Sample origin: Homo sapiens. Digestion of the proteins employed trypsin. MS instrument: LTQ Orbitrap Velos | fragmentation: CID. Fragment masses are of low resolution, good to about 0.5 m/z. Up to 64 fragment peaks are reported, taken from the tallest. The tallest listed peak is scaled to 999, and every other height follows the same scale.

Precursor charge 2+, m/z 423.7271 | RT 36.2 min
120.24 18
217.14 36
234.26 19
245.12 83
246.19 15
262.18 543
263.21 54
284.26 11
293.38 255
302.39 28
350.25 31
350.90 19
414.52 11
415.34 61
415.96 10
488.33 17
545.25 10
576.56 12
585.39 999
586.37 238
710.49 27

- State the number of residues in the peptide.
  Residue count: 7.

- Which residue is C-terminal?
  R, arginine.

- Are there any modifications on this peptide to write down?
  Yes, record methylation on R7.

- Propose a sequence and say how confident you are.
  - FNPGELR[+14.0157] [high]

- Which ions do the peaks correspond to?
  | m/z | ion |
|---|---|
| 585.39 | y5 |
| 262.18 | b2 |
| 293.38 | y5 2+ |
| 586.37 | y5 isotope |
| 245.12 | b2-NH3 |
| 350.25 | y6 2+ |
| 302.39 | y2 |
| 284.26 | y2-H2O |
| 545.25 | b5 |

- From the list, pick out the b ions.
  b2 and b5.

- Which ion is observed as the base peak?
  Peak at m/z 585.39, assigned y5: the last 5 residues (PGELR), charge 1+.

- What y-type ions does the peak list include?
  y2, y5 and y6.

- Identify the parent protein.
  Transcription elongation regulator 1 (TCERG1, O14776), residues 14 to 20.